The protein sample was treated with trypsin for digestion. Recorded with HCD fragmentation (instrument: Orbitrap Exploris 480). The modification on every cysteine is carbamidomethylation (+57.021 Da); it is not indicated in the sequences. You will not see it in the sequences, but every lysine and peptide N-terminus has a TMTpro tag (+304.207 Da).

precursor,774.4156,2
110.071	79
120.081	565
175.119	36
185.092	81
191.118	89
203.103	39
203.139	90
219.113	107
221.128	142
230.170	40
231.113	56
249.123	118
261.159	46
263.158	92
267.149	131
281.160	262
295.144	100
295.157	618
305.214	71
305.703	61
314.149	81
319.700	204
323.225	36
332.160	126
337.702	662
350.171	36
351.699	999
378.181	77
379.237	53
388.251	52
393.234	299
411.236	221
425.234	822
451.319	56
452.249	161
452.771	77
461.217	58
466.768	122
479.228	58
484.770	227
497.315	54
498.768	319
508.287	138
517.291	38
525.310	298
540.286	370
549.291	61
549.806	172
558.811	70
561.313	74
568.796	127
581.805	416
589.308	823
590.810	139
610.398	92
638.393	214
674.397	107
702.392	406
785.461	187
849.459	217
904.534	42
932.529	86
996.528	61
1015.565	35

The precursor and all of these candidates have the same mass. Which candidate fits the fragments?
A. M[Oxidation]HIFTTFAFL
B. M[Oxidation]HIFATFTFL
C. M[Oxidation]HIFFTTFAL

C, which is M[Oxidation]HIFFTTFAL. Matched b and y fragment ions: 4 for A, 4 for B and 8 for C.

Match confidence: 0.99
Peak annotations:
immonium H 110.07
immonium F 120.08
y2 203.14
whole tag 305.21
FTT-H2O internal 332.16
FTT internal 350.17
b1 452.25
b5++ 498.77
b2-CH4SO 525.31
b6-H2O++ 540.29
b6++ 549.29
a2 561.31
b2 589.31
b7-H2O++ 590.81
b3-CH4SO 638.39
a3 674.40
b3 702.39
b4-CH4SO 785.46
b4 849.46
b5-CH4SO 932.53
b5 996.53